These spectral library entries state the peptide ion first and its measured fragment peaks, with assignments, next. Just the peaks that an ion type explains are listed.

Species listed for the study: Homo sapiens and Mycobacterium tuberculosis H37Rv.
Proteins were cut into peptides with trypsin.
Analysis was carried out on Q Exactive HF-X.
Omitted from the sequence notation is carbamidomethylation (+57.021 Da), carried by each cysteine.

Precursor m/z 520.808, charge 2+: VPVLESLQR
101.071/18 Q immonium
169.133/63 a2
175.119/17 y1
197.128/47 b2
296.196/7 b3
310.212/10 int(PVL)
471.274/45 y8^2
503.295/19 y4
632.336/32 y5
745.419/100 y6
844.487/51 y7
941.542/19 y8
Est. probability: 99%

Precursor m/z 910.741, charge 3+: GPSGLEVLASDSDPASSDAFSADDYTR
120.081/29 F immonium
136.076/22 Y immonium
155.081/22 b2
175.119/21 y1
242.113/16 b3
458.188/30 int(PASSD)
541.260/22 b6
640.329/32 b7
669.285/27 y5
740.319/48 y6
753.417/24 b8
824.452/32 b9
827.355/100 y7
974.422/79 y8
1045.456/37 y9
1160.480/43 y10
1228.567/37 b13
1247.517/25 y11
1248.523/33 y11 iso1
1334.551/32 y12
Est. probability: 99%

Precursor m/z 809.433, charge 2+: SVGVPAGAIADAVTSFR
120.081/14 F immonium
143.118/3 int(AV-CO)
159.113/17 a2
169.097/6 b2-H2O
171.113/2 int(AV)
173.129/3 int(VT-CO)
175.119/5 y1
187.108/30 b2
201.123/4 int(VT)
226.119/9 b3-H2O
244.129/69 b3
297.155/22 int(PAGA)
315.202/24 a4
343.197/8 b4
410.239/8 int(PAGAI)
481.275/3 int(PAGAIA)
510.267/6 y4
638.339/21 y13^2
680.370/16 y6
795.398/10 y7
866.436/26 y8
979.520/15 y9
1107.584/18 y11
1178.609/9 y12
1275.669/100 y13
Est. probability: 99%

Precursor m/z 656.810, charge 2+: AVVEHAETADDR
110.072/57 H immonium
143.118/46 a2
171.113/48 b2
175.119/43 y1
209.104/15 int(HA)
270.182/22 b3
290.146/100 y2
457.702/87 y8^2
508.289/20 a5
522.221/12 y9^2
536.287/25 b5
571.757/26 y10^2
577.260/25 y5
607.321/12 b6
706.302/41 y6
777.338/88 y7
914.395/41 y8
1023.474/15 b10
1043.437/53 y9
1142.509/28 y10
Est. probability: 99%

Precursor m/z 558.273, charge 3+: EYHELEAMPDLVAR
104.053/49 M immonium
110.072/14 H immonium
136.076/18 Y immonium
158.093/15 y1-NH3
175.119/67 y1
335.698/61 y6^2
345.225/83 y3
430.171/16 b3
458.309/46 y4
541.203/9 b4-H2O
573.335/35 y5
670.389/100 y6
672.300/14 b5
783.330/8 b6-H2O
801.347/20 b6
854.368/11 b7-H2O
872.377/35 b7
Est. probability: 99%